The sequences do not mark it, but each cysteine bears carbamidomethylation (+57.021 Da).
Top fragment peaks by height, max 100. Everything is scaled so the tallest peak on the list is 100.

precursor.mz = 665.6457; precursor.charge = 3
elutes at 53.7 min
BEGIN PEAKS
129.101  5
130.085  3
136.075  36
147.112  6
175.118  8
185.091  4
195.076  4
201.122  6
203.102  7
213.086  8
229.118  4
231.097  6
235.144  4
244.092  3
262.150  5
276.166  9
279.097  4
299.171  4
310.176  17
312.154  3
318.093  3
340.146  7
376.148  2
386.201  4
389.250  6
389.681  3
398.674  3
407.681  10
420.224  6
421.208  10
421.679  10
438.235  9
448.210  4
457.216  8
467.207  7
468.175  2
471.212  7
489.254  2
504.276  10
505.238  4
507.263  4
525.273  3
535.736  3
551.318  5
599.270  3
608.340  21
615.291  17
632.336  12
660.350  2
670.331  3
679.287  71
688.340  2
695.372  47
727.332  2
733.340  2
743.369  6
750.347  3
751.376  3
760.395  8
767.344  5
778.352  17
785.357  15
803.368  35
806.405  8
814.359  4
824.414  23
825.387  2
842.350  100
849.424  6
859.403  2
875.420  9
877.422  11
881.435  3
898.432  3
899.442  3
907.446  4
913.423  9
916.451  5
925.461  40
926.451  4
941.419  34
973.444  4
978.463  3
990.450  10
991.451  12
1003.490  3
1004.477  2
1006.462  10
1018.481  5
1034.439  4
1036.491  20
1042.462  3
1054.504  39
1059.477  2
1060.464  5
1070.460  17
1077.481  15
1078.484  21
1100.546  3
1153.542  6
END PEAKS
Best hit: M(ox)RYPDYVETESGLQYK
Confidence: confident
Molecular formula: C88H131N21O30S
Error: +3.1 ppm
Bond coverage: 12 of 15
Protein: peptidylprolyl isomerase (KIW84_036278, A0A9D4Y465)
Position in protein: 83-98
Order taken from the database: M1-Y3, P4-D5
Labelled peaks:
m/z 129.10: y1-H2O
m/z 130.09: y1-NH3
m/z 136.08: imm. Y
m/z 147.11: y1
m/z 185.09: PD-CO internal
m/z 201.12: VE-CO internal
m/z 203.10: ET-CO internal
m/z 213.09: PD internal
m/z 229.12: VE internal
m/z 231.10: ET internal
m/z 276.17: y4^2
m/z 279.10: DY internal
m/z 299.17: GLQ internal
m/z 310.18: y2
m/z 340.15: b5^2
m/z 376.15: YPD internal
m/z 386.20: SGLQ internal
m/z 420.22: y3-H2O
m/z 421.21: y3-NH3
m/z 421.68: b6^2
m/z 438.24: y3
m/z 467.21: b3
m/z 471.21: b7^2
m/z 535.74: b8^2
m/z 551.32: y4
m/z 608.34: y5
m/z 615.29: b5-CH4SO
m/z 679.29: b5
m/z 695.37: y6
m/z 778.35: b6-CH4SO
m/z 806.41: y7-H2O
m/z 814.36: a6
m/z 824.41: y7
m/z 842.35: b6
m/z 877.42: b7-CH4SO
m/z 907.45: y8-H2O
m/z 913.42: a7
m/z 925.46: y8
m/z 941.42: b7
m/z 1006.46: b8-CH4SO
m/z 1036.49: y9-H2O
m/z 1042.46: a8
m/z 1054.50: y9
m/z 1070.46: b8

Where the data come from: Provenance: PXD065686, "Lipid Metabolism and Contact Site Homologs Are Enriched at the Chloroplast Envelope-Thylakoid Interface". Sample from Lathyrus oleraceus. Sample conditions: material: chloroplast membrane fraction; extract: sucrose gradient membrane fraction, in-gel tryptic digest. Enzyme: trypsin. Data were collected on Orbitrap Eclipse.